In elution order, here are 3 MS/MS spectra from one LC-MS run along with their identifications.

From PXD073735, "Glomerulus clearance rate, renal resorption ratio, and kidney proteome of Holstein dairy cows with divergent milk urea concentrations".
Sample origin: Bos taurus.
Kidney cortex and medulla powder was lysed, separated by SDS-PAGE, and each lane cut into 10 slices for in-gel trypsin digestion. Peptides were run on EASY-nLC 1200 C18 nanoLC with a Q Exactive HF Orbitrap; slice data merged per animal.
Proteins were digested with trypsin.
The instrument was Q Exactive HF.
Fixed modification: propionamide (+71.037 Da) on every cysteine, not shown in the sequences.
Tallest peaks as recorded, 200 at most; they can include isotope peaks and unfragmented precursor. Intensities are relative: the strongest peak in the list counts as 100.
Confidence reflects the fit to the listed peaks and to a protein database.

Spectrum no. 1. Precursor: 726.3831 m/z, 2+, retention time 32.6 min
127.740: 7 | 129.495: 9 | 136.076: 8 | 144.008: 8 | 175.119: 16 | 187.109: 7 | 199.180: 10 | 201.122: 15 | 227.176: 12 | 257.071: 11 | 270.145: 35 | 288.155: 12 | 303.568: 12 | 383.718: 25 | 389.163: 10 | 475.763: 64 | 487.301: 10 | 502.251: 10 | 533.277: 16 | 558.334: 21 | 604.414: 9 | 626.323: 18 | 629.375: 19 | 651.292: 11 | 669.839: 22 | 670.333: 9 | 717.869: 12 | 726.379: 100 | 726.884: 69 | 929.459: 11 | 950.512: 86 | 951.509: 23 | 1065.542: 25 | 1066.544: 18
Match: LSSVDPSHAAVVNR [99%]
Chemical formula: C61H102N20O21
Error: -0.8 ppm
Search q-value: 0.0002
Protein match: Glycine N-acyltransferase (GLYAT, Q2KIR7)
Species: Bos taurus
Neutral mass: 1450.752 Da
Fragment assignments: 175.12 is y1; 487.30 is y4; 558.33 is y5; 629.38 is y6; 383.72 is y7(2+); 950.51 is y9; 475.76 is y9(2+); 1065.54 is y10; 533.28 is y10(2+); 626.32 is y12(2+); 669.84 is y13(2+); 201.12 is b2; 288.16 is b3; 502.25 is b5; 270.15 is b3-18; 717.87 is prec-17(2+); 726.38 is prec(2+); 187.11 is internal SV; 389.16 is internal SSVD; 726.88 is prec(2+) 13C; 951.51 is y9 13C; 1066.54 is y10 13C

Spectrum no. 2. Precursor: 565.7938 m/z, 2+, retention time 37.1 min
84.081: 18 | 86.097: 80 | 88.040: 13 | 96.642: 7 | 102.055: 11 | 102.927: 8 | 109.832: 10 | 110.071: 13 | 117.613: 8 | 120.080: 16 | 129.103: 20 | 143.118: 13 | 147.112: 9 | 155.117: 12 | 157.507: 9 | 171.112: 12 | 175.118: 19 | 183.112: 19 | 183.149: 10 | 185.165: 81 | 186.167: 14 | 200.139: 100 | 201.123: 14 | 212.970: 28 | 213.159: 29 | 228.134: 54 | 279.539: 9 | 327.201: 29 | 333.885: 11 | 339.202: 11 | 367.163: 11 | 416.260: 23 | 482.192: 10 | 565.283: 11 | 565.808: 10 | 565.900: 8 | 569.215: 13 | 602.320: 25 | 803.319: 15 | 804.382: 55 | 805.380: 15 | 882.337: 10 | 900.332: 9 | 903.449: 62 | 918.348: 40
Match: NLVSDADIQR [99%]
Chemical formula: C46H79N15O18
Error: +0.3 ppm
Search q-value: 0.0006
Neutral mass: 1129.573 Da
Fragment assignments: 175.12 is y1; 416.26 is y3; 602.32 is y5; 804.38 is y7; 903.45 is y8; 228.13 is b2; 327.20 is b3; 200.14 is a2; 185.17 is internal LV-28; 213.16 is internal LV; 86.10 is imm(L/I); 88.04 is imm(D); 186.17 is internal LV-28 13C; 805.38 is y7 13C

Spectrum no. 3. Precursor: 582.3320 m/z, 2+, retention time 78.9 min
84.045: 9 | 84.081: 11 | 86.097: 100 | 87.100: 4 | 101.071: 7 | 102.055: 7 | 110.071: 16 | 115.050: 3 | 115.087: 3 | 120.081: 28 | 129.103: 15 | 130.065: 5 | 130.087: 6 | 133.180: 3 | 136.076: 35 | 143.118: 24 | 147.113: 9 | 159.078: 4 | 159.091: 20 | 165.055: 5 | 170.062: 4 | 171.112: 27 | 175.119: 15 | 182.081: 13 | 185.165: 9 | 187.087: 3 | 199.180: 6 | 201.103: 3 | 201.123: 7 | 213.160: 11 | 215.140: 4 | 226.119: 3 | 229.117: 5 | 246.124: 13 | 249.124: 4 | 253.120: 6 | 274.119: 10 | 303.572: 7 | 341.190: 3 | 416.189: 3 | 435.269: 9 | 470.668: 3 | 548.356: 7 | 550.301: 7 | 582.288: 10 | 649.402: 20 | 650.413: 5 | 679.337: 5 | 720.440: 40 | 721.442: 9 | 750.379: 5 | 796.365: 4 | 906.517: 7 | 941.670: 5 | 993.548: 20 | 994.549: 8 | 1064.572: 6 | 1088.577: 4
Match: VASWATLFLR [99%]
Chemical formula: C56H86N14O13
Error: -0.4 ppm
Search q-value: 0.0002
Neutral mass: 1162.649 Da
Fragment assignments: 175.12 is y1; 435.27 is y3; 548.36 is y4; 649.40 is y5; 720.44 is y6; 906.52 is y7; 993.55 is y8; 171.11 is b2; 143.12 is a2; 215.14 is internal TL; 246.12 is internal SW-28; 274.12 is internal SW; 416.19 is internal ASWA; 86.10 is imm(L/I); 120.08 is imm(F); 159.09 is imm(W); 87.10 is imm(L/I) 13C; 721.44 is y6 13C; 994.55 is y8 13C